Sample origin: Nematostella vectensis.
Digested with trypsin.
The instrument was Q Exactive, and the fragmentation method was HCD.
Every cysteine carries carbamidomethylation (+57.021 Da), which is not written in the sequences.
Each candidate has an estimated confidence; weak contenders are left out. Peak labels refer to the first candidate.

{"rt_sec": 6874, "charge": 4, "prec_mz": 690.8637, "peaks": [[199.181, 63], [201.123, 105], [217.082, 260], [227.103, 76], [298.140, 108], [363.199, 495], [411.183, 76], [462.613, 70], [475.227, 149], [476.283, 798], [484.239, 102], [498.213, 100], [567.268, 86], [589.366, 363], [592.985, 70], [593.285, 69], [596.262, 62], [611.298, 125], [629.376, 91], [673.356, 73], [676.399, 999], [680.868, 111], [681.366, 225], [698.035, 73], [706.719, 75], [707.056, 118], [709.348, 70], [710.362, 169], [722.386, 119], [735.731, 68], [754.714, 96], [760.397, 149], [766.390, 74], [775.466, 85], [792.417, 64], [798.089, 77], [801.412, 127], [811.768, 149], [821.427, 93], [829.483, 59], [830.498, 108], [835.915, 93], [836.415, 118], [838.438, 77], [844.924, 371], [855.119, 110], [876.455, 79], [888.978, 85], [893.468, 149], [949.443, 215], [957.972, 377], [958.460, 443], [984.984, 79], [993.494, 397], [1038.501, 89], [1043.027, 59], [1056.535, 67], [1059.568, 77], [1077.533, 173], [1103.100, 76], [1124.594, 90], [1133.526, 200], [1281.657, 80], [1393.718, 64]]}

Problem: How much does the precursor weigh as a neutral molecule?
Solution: Mass (neutral) 2759.426 Da, computed as (m/z − 1.00728) × 4.

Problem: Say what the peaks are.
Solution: 363.20 is y3; 476.28 is y4; 589.37 is y5; 676.40 is y6; 775.47 is y7; 411.18 is b3; 498.21 is b4; 611.30 is b5; 710.36 is b6; 838.44 is b7; 484.24 is b8++; 1038.50 is b9; 1393.72 is b12; 801.41 is b14++; 844.92 is b15++; 957.97 is b17++; 993.49 is b18++; 1043.03 is b19++; 829.48 is y8-NH3; 888.98 is y17-NH3++; 593.29 is b5-H2O; 949.44 is b8-H2O; 475.23 is b8-H2O++; 792.42 is b14-H2O++; 835.92 is b15-H2O++; 836.42 is b15-NH3++; 984.98 is b18-NH3++; 1077.53 is b20-H2O++; 201.12 is internal SL; 227.10 is internal PE; 298.14 is internal PEA

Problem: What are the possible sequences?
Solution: CLHSLVQEALELHASPEAVSLISTR (confidence 99%)

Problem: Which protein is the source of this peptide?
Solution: Uncharacterized protein (NEMVEDRAFT_v1g112267, A7SBH3), residues 473 to 497.

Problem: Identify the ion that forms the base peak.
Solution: The peak at m/z 676.399 is the ion y6, which here means the last 6 residues (SLISTR), charge 1+.

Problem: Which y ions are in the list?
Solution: y3, y4, y5, y6 and y7.

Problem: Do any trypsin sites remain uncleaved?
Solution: Zero.